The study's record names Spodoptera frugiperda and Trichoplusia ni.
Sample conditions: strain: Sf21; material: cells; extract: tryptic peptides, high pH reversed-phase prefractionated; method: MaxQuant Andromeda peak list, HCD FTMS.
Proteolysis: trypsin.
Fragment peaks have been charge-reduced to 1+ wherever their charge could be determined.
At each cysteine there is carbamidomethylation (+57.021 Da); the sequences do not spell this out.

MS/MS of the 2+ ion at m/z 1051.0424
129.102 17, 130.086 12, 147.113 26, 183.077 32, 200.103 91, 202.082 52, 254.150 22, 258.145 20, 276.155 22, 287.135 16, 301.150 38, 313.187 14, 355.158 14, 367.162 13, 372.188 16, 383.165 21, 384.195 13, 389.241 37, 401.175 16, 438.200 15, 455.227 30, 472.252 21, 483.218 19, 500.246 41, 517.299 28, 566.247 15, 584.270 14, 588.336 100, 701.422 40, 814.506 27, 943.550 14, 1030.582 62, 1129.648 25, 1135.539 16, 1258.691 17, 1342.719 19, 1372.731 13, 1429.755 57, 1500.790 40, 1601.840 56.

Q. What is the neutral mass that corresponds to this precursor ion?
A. 2100.070 Da, calculated as (m/z − 1.00728) × 2.

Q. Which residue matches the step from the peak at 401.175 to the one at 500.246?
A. The spacing of 99.071 matches valine (V), whose residue mass is 99.068.

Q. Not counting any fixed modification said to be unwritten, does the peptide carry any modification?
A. No reportable modification.

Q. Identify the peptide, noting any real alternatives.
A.
1. AQSNVTAGNEVSELIAQLEK (prob. 99%)

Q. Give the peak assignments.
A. 147.113: y1; 276.155: y2; 389.241: y3; 517.299: y4; 588.336: y5; 701.422: y6; 814.506: y7; 943.550: y8; 1030.582: y9; 1129.648: y10; 1258.691: y11; 1372.731: y12; 1429.755: y13; 1500.790: y14; 1601.840: y15; 200.103: b2; 287.135: b3; 401.175: b4; 500.246: b5; 129.102: y1-H2O; 130.086: y1-NH3; 258.145: y2-H2O; 183.077: b2-NH3; 383.165: b4-H2O; 483.218: b5-NH3; 584.270: b6-NH3; 472.252: a5; 202.082: int(SN); 301.150: int(SNV); 313.187: int(IAQ)

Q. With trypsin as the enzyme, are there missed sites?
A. There are none.

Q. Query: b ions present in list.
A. b2, b3, b4 and b5.

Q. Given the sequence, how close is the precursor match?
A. Theory gives m/z 1051.0422; the error is then +0.2 ppm.